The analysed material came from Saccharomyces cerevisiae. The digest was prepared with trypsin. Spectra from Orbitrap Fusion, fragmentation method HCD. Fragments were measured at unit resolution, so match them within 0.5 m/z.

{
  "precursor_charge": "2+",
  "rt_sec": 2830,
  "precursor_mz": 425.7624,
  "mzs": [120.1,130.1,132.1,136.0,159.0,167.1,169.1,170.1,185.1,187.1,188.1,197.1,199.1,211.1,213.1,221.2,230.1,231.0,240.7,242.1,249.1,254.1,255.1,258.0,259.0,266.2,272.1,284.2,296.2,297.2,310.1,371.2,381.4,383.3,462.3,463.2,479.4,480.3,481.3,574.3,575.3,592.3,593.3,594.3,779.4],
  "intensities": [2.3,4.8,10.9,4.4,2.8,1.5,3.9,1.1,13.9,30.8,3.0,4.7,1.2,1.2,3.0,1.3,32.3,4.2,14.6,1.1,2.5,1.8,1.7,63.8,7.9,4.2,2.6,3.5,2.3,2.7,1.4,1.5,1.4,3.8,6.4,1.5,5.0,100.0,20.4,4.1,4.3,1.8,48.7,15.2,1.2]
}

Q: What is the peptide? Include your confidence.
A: AWLPVVR(+10.01) - 99%

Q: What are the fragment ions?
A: 159.0 Imm-W, 185.1 y(1), 230.1 a(2), 240.7 y(4)^2, 258.0 b(2), 266.2 y(2)-H2O, 284.2 y(2), 297.2 y(5)^2, 383.3 y(3), 462.3 y(4)-H2O, 480.3 y(4), 481.3 y(4) M+1, 593.3 y(5), 594.3 y(5) M+1

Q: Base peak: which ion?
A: m/z 480.3 is assigned as y(4), that is, the last 4 residues (PVVR), charge 1+.

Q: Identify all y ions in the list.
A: y1, y2, y3, y4 and y5.

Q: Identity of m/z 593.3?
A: At m/z 593.3 the ion is y(5), which denotes the last 5 residues (LPVVR), charge 1+.

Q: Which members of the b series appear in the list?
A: b2.